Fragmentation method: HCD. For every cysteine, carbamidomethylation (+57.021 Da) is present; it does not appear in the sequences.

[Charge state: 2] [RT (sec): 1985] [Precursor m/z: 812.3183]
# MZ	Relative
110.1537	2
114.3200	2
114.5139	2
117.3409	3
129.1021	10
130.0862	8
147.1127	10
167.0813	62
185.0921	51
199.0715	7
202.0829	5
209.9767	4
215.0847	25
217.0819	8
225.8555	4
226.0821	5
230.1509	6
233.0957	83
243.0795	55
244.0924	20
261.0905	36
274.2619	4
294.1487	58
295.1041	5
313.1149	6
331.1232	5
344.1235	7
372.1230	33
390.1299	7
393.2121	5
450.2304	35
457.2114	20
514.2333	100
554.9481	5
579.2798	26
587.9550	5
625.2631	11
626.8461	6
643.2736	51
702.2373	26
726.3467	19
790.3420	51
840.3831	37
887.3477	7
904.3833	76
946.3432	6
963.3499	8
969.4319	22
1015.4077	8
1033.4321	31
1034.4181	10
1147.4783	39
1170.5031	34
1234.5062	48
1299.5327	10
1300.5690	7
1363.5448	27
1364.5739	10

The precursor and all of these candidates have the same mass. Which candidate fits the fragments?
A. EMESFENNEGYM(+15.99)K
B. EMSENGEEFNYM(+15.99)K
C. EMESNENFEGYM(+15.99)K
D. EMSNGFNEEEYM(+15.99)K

C fits best.

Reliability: secure
Assignments: y4+ at 514.2333, a2+ at 233.0957, y7+ at 904.3833, y2+ at 294.1487, b2-H2O+ at 243.0795, y6+ at 790.3420, y5+ at 643.2736, y10+ at 1234.5062, y9+ at 1147.4783, y7-CH4SO+ at 840.3831, b2+ at 261.0905, y10-CH4SO+ at 1170.5031, b3-H2O+ at 372.1230, y8+ at 1033.4321, y11+ at 1363.5448, b6-H2O+ at 702.2373, y5-CH4SO+ at 579.2798, y8-CH4SO+ at 969.4319, int. NE at 244.0924, y3+ at 457.2114, y6-CH4SO+ at 726.3467, y5-H2O+ at 625.2631, y1-H2O+ at 129.1021, y1+ at 147.1127, b8-H2O+ at 963.3499, y1-NH3+ at 130.0862, y8-H2O+ at 1015.4077, int. ES at 217.0819, int. ES-H2O at 199.0715, b3+ at 390.1299, y7-NH3+ at 887.3477, int. ESN-H2O at 313.1149, y2-CH4SO+ at 230.1509, y3-CH4SO+ at 393.2121, int. ESN at 331.1232, int. SN at 202.0829, int. NE-H2O at 226.0821